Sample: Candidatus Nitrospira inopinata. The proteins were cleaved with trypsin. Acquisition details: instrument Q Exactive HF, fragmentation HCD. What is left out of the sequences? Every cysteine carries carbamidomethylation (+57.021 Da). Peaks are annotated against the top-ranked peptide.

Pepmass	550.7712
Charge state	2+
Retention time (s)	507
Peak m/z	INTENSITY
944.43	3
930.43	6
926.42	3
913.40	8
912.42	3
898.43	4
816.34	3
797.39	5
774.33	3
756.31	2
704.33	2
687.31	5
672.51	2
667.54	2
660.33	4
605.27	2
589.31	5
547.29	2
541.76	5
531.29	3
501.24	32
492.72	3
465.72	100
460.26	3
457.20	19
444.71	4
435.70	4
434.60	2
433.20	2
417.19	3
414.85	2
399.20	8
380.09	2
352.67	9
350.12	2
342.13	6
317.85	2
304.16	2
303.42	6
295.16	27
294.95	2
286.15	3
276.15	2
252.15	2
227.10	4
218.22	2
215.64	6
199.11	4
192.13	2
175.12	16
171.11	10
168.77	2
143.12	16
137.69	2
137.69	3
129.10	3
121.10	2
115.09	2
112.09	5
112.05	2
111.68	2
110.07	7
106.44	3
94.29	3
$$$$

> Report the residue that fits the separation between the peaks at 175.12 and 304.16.
Difference 129.04, in line with glutamate (E) (residue mass 129.04).

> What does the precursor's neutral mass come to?
1099.528 Da [(m/z − 1.00728) × 2].

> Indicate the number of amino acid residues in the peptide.
Peptide length = 9 residues.

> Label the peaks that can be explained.
y(1) +R = 175.12 | y(2) +E = 304.16 | y(3) +R = 460.26 | y(4) +E = 589.31 | y(4)++ = 295.16 | y(5) +D = 704.33 | y(5)++ = 352.67 | y(6)++ +E = 417.19 | y(7) +P = 930.43 | y(7)++ = 465.72 | y(8)++ +A = 501.24 | b(2) +VA = 171.11 | b(8) = 926.42 | y(2)-H2O = 286.15 | y(5)-NH3 = 687.31 | y(6)-NH3 = 816.34 | y(7)-H2O = 912.42 | y(7)-NH3 = 913.40 | y(7)-NH3++ = 457.20 | y(8)-NH3++ = 492.72 | a(2) = 143.12 | a(8) = 898.43 | precursor-H2O++ = 541.76 | int. PE-CO = 199.11 | int. PE = 227.10 | int. PED = 342.13 | int. PEDERE = 756.31 | immonium R-NH3 = 112.09

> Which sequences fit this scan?
VAPEDERER
Reliability: very strong